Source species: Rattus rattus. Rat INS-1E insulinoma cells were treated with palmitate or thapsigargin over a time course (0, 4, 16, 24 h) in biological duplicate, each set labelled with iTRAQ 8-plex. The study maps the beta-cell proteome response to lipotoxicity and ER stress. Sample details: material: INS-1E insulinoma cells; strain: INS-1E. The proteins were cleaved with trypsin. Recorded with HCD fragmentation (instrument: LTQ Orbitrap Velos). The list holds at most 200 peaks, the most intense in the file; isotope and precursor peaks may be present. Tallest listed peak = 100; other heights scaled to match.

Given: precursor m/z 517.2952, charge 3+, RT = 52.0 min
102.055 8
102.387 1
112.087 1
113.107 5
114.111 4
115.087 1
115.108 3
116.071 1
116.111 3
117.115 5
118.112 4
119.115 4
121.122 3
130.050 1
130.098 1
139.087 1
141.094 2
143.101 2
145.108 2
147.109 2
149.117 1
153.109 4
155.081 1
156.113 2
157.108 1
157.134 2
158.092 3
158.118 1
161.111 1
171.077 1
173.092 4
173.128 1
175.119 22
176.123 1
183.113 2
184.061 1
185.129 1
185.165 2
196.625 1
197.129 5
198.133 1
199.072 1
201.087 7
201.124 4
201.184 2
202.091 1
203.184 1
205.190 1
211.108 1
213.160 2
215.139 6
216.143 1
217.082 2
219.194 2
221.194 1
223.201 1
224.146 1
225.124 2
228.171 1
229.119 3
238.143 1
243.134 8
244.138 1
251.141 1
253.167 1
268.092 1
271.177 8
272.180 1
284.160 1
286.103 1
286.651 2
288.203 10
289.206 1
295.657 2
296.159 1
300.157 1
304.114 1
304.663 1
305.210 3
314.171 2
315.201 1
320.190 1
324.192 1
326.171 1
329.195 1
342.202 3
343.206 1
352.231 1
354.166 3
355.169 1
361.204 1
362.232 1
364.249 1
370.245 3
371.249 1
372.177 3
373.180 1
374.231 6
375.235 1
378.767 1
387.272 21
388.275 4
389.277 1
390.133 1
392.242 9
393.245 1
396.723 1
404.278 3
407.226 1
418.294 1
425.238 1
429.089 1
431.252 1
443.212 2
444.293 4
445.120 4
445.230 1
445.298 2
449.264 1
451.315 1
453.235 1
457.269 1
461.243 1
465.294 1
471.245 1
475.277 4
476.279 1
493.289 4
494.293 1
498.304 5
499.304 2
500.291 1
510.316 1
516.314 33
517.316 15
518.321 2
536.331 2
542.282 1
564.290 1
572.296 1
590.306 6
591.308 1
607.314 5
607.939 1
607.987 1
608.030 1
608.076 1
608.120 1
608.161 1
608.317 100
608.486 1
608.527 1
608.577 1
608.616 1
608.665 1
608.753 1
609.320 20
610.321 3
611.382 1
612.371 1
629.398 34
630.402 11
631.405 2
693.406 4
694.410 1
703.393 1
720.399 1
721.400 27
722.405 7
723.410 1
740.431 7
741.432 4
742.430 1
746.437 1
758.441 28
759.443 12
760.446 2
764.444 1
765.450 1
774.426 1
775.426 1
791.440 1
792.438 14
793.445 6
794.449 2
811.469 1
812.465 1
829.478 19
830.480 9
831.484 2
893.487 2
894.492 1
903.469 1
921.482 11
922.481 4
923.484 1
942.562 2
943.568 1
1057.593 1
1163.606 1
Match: [+304.2054]-STDLAELEVLR
Estimated probability: 0.99
Mods: an iTRAQ 8-plex tag on the N-terminus | Formula: C60[13C]7H116N17[15N]O23 | Calculated mass: 1548.8666 Da | Precursor mass error: -1.8 ppm | Intensity explained: 75% | Cleavages seen: 9 of 10 | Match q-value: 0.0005 | Source protein: Protein timeless homolog (Timeless, Q9Z2Y1) | Protein positions: 247-257 | Order taken from the database: L7-E8
Ions assigned: imm. E = 102.055 | imm. R-NH3 = 112.087 | reporter = 113.107 | reporter = 114.111 | reporter = 115.108 | reporter = 116.111 | reporter = 117.115 | reporter = 118.112 | reporter = 119.115 | reporter = 121.122 | y1-H2O+ = 157.108 | internal-LA-CO = 157.134 | y1-NH3+ = 158.092 | internal-AE-CO = 173.092 | y1+ = 175.119 | y1+ isotope = 176.123 | internal-LA = 185.129 | internal-VL-CO = 185.165 | internal-TD-H2O = 199.072 | internal-AE = 201.087 | internal-DL-CO = 201.124 | internal-AE isotope = 202.091 | internal-VL = 213.160 | internal-EL-CO = 215.139 | internal-EL-CO isotope = 216.143 | internal-TD = 217.082 | internal-EL-H2O = 225.124 | internal-DL = 229.119 | internal-EL = 243.134 | internal-EL isotope = 244.138 | y2-NH3+ = 271.177 | y2-NH3+ isotope = 272.180 | y2+ = 288.203 | y2+ isotope = 289.206 | internal-LAE-H2O = 296.159 | internal-DLA = 300.157 | cleaved tag = 305.210 | internal-LAE = 314.171 | y5++ = 315.201 | internal-LEV-H2O = 324.192 | internal-LEV = 342.202 | internal-LEV isotope = 343.206 | internal-ELE-H2O = 354.166 | internal-ELE-H2O isotope = 355.169 | a1+ = 364.249 | y3-NH3+ = 370.245 | y3-NH3+ isotope = 371.249 | internal-ELE = 372.177 | internal-ELE isotope = 373.180 | y3+ = 387.272 | y3+ isotope = 388.275 | y3+ 2nd isotope = 389.277 | b1+ = 392.242 | b1+ isotope = 393.245 | internal-AELE = 443.212 | a2+ = 465.294 | internal-ELEV = 471.245 | b2-H2O+ = 475.277 | b2-H2O+ isotope = 476.279 | b2+ = 493.289 | b2+ isotope = 494.293 | y4-H2O+ = 498.304 | y4-H2O+ isotope = 499.304 | b3-H2O+ = 590.306 | b3-H2O+ isotope = 591.308 | b3+ = 608.317 | y5-H2O+ = 611.382 | y5-NH3+ = 612.371 | y5+ = 629.398 | y5+ isotope = 630.402 | y5+ 2nd isotope = 631.405 | a4+ = 693.406 | a4+ isotope = 694.410 | b4-H2O+ = 703.393 | b4+ = 721.400 | b4+ isotope = 722.405 | b4+ 2nd isotope = 723.410 | y6-H2O+ = 740.431 | y6-H2O+ isotope = 741.432 | y6-H2O+ 2nd isotope = 742.430 | y6+ = 758.441 | y6+ isotope = 759.443 | y6+ 2nd isotope = 760.446 | a5+ = 764.444 | a5+ isotope = 765.450 | b5-H2O+ = 774.426 | b5-H2O+ isotope = 775.426 | b5+ = 792.438 | b5+ isotope = 793.445 | b5+ 2nd isotope = 794.449 | y7-H2O+ = 811.469 | y7-H2O+ isotope = 812.465 | y7+ = 829.478 | y7+ isotope = 830.480 | y7+ 2nd isotope = 831.484 | a6+ = 893.487 | a6+ isotope = 894.492 | b6-H2O+ = 903.469 | b6+ = 921.482 | b6+ isotope = 922.481 | b6+ 2nd isotope = 923.484 | y8+ = 942.562 | y8+ isotope = 943.568 | y9+ = 1057.593 | b8+ = 1163.606